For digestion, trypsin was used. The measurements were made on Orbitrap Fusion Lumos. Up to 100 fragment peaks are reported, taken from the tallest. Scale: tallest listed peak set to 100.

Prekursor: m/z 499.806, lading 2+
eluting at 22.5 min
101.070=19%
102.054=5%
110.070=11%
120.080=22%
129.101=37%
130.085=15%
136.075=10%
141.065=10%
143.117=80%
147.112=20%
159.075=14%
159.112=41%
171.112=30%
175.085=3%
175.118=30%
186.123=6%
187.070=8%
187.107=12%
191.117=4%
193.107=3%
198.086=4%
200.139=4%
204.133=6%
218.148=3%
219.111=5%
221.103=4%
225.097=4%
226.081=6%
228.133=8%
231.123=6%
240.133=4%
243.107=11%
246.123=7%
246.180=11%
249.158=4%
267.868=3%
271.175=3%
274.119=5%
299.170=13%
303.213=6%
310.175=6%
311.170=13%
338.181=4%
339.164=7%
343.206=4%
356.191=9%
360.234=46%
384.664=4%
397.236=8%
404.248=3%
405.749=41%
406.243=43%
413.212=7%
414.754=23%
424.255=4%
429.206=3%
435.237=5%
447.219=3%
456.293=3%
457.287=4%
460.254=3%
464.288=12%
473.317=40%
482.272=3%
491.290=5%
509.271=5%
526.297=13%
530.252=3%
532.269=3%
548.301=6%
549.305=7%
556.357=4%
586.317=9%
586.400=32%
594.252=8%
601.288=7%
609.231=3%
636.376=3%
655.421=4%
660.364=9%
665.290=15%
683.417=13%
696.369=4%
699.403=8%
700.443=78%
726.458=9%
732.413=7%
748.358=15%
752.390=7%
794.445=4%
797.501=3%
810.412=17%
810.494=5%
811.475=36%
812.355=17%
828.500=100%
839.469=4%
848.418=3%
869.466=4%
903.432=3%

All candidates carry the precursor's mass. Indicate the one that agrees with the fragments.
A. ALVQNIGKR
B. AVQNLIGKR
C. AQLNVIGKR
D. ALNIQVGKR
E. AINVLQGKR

Choice B (AVQNLIGKR). The matched b and y ions number 6 for A, 13 for B, 6 for C, 6 for D and 6 for E.

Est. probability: 0.99
Annotation: 101.070 -> imm. Q, 143.117 -> a2, 171.112 -> b2, 175.118 -> y1, 186.123 -> int(GK), 200.139 -> int(VQ-CO), 228.133 -> int(VQ), 243.107 -> int(QN), 271.175 -> a3, 299.170 -> b3, 303.213 -> y2, 343.206 -> y3-NH3, 356.191 -> int(QNL), 360.234 -> y3, 406.243 -> y7-NH3++, 413.212 -> b4, 414.754 -> y7++, 456.293 -> y4-NH3, 464.288 -> y8++, 473.317 -> y4, 491.290 -> precursor-NH3++, 509.271 -> b5-NH3, 526.297 -> b5, 586.400 -> y5, 683.417 -> y6-NH3, 700.443 -> y6, 811.475 -> y7-NH3, 828.500 -> y7
Probably co-isolated: SVFAM(+15.99)QDGK (2+), giving 147.112 -> y1, 187.107 -> b2, 204.133 -> y2, 447.219 -> y4, 594.252 -> y5, 665.290 -> y6, 812.355 -> y7